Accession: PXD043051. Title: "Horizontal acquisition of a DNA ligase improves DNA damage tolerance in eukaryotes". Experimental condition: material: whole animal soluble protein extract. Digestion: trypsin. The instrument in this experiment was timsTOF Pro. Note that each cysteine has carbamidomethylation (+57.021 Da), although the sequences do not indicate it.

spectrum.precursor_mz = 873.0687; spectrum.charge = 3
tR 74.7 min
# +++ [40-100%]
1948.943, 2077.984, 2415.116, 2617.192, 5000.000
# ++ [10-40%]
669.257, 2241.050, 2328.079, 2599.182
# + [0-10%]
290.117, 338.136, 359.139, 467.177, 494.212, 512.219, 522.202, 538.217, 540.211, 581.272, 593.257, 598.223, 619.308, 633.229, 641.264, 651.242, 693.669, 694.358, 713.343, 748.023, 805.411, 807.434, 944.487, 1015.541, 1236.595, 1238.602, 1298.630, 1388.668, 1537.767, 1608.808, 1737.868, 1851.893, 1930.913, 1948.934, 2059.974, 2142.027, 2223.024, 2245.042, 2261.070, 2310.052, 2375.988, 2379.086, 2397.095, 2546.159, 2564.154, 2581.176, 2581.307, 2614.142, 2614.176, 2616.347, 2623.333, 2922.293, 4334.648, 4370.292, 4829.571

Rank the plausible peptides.
AMSSYEPDQATSIYEHLIEYNR
Estimated confidence: 99%
Other possibilities: none

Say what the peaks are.
y16 1948.94 | y20 2415.12 | precursor 2617.19 | y17 2077.98 | y19 2328.08 | y18 2241.05 | b6 669.26 | y17-H2O 2059.97 | b6-H2O 651.24 | y20-H2O 2397.10 | b5-H2O 522.20 | a5 512.22 | y13 1608.81 | y12 1537.77 | y15 1851.89 | y21 2546.16 | y4 581.27 | b4-H2O 359.14 | internal-SSYE 467.18 | b5 540.21 | y5 694.36 | y9 1236.60 | y6 807.43 | y7 944.49 | a6 641.26 | internal-SSY 338.14 | y19-H2O 2310.05 | b3 290.12 | y18-H2O 2223.02

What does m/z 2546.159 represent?
At m/z 2546.159 the ion is y21, which denotes the last 21 residues (MSSYEPDQATSIYEHLIEYNR), charge 1+.

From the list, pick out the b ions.
b3, b5 and b6.